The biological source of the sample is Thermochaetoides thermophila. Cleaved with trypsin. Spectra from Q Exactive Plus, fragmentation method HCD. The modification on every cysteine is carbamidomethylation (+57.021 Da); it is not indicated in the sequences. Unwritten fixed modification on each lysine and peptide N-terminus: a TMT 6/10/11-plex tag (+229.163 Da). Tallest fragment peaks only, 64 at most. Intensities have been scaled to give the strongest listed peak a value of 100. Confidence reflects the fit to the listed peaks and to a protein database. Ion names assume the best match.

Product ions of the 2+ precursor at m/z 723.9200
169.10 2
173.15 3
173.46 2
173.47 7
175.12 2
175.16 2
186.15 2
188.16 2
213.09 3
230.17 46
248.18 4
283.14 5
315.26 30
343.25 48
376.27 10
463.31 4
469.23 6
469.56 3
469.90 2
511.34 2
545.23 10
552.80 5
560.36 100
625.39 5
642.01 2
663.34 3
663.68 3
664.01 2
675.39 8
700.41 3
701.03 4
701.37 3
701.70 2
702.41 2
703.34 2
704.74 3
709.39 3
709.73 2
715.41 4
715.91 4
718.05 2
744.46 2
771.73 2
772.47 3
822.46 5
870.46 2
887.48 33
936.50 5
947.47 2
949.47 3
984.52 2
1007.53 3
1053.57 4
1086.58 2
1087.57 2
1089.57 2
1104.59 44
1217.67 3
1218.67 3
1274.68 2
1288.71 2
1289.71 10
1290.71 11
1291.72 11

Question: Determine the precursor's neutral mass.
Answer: 1445.825 Da, which is the difference m/z − 1.00728 multiplied by 2.

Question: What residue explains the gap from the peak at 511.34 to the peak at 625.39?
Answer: Gap of 114.05 observed, consistent with residue mass 114.04 for asparagine (N).

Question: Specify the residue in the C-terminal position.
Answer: K, that is, lysine.

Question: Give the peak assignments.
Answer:
mz,ion
376.27,y1
463.31,y2
560.36,y3
675.39,y4
822.46,y5
936.50,y6
1007.53,y7
1104.59,y8
552.80,y8++
343.25,b1
511.34,b3
625.39,b4
887.48,b6
1086.58,y8-H2O
1087.57,y8-NH3
870.46,b6-NH3
315.26,a1
715.41,precursor-NH3++
169.10,int PA
213.09,int DP
283.14,int PAN
545.23,int PANFD
230.17,intact tag

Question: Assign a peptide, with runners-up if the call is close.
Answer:
#1 LPANFDPSK: 0.99

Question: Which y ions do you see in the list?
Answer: y1, y2, y3, y4, y5, y6, y7 and y8.

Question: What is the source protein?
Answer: Probable dipeptidyl-aminopeptidase B (CTHT_0021920, G0S3Y9, Chaetomium thermophilum), residues 534 to 542.

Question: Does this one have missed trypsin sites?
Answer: The peptide contains none.

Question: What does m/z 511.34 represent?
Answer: m/z 511.34 is labelled b3, which refers to the first 3 residues (LPA), charge 1+.